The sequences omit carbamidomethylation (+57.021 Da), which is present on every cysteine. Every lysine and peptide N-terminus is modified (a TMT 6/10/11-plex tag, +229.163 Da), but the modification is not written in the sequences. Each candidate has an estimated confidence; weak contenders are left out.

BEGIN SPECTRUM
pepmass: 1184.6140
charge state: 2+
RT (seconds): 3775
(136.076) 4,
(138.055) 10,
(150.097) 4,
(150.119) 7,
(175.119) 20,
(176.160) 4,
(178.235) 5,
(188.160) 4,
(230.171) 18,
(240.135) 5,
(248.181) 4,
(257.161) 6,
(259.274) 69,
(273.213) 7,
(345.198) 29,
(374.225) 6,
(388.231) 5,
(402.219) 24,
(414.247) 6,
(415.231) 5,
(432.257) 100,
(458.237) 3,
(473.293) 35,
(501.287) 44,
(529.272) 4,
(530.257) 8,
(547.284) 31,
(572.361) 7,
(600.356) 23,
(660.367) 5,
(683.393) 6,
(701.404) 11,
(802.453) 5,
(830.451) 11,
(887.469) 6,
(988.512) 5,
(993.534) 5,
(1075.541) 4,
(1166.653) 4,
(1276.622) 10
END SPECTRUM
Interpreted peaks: 175.119 = y1 +R | 432.257 = y4 +GTV | 547.284 = y5 +N(deam) | 660.367 = y6 +I | 993.534 = y9 +YAV | 345.198 = b1 +D | 402.219 = b2 +G | 501.287 = b3 +V | 600.356 = b4 +V | 701.404 = b5 +T | 830.451 = b6 +E | 887.469 = b7 +G | 988.512 = b8 +T | 1075.541 = b9 +S | 1276.622 = b11 +SN | 257.161 = y2-NH3 | 414.247 = y4-H2O | 415.231 = y4-NH3 | 529.272 = y5-H2O | 530.257 = y5-NH3 | 683.393 = b5-H2O | 374.225 = a2 | 473.293 = a3 | 572.361 = a4 | 802.453 = a6 | 136.076 = Y immonium | 230.171 = intact tag
Sequence: DGVVTEGTSSNVYAVIN(deam)GTVR [secure, 99%]
Modifications: deamidation on N17
Calculated monoisotopic mass: 2367.2121 Da
Precursor mass error: +0.6 ppm
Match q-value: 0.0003
Protein: D-alanine aminotransferase (dat, O07597)
Residues: 171-191
Precursor neutral mass: 2367.213 Da
Order not shown by the fragments: S10-N11, Y13-V15, G18-V20

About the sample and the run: The sample was prepared from Bacillus subtilis PY79. Sample conditions: strain: PY79; material: mature spores; extract: high pH reversed-phase peptide fraction; fraction: 2. The protease here was trypsin. For these measurements the instrument was Orbitrap Fusion.